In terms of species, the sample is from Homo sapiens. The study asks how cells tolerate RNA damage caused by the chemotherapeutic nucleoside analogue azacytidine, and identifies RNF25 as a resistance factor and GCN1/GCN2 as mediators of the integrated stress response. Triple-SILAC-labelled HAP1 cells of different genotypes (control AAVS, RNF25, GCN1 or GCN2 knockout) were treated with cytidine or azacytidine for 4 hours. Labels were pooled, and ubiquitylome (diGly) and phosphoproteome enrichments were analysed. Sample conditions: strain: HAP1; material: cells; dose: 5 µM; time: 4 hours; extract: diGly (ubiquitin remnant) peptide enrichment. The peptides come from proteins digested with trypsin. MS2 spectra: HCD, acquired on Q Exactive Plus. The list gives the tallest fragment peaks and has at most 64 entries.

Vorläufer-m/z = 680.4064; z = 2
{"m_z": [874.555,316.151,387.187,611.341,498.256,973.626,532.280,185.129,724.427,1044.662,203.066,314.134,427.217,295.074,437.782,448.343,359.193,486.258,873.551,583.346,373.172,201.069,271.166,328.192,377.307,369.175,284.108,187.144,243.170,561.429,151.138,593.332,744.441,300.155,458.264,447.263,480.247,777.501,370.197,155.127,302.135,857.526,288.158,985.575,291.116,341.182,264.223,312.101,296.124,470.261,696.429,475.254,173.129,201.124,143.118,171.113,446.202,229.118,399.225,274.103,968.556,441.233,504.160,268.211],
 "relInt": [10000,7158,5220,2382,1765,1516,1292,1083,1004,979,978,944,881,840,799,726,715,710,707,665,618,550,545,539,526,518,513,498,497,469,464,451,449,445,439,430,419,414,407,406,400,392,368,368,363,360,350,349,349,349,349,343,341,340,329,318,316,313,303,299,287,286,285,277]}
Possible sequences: {"SDLAVPSELALLK(+4)": "secure"}
Modified residues: a SILAC label on K13; Theoretical neutral mass: 1358.7959 Da; Error: +1.7 ppm; Bonds covered: 10 of 12; Protein match: Galectin-3-binding protein (LGALS3BP, Q08380); Protein positions: 311-323; Protein's organism: Homo sapiens; Order not shown by the fragments: S1-D2, S7-E8
Explained peaks: 143.118 [int(AV-CO)], 151.138 [y1], 171.113 [int(AV)], 185.129 [int(LA)], 201.124 [int(DL-CO)], 203.066 [b2], 229.118 [int(DL)], 264.223 [y2], 288.158 [a3], 296.124 [int(PSE-H2O)], 300.155 [int(DLA)], 314.134 [int(PSE)], 316.151 [b3], 359.193 [a4], 369.175 [b4-H2O], 377.307 [y3], 387.187 [b4], 399.225 [int(DLAV)], 427.217 [int(PSEL)], 437.782 [y8^2+], 448.343 [y4], 458.264 [a5], 486.258 [b5], 498.256 [int(PSELA)], 561.429 [y5], 611.341 [int(PSELAL)], 777.501 [y7], 857.526 [y8-NH3], 874.555 [y8], 973.626 [y9], 1044.662 [y10]